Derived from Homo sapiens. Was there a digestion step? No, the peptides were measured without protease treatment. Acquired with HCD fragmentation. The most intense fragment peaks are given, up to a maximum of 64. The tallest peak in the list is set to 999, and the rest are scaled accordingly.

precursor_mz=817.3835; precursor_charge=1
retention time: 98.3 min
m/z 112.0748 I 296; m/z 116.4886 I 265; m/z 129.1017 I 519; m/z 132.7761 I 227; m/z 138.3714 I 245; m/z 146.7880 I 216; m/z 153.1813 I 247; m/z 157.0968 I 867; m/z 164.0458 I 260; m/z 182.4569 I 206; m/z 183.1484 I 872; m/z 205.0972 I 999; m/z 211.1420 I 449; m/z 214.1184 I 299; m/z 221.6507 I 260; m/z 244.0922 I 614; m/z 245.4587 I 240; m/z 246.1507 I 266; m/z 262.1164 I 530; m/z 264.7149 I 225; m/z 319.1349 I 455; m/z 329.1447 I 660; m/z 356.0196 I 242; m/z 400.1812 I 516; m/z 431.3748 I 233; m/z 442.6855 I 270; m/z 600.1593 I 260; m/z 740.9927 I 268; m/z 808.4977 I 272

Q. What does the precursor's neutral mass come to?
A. 816.376 Da, obtained as 1 × (m/z − 1.00728).

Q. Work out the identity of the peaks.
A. 205.0972: y1, 157.0968: b2, 329.1447: internal DGVG, 244.0922: internal ADG, 262.1164: y2, 129.1017: a2, 400.1812: b5, 319.1349: y3, 214.1184: internal GVG

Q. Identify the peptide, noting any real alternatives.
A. {"GVADGVGGW": "secure, 99%"}

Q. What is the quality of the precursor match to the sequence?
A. -0.5 ppm, based on a calculated m/z of 817.3839.

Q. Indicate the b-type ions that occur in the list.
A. b2 and b5.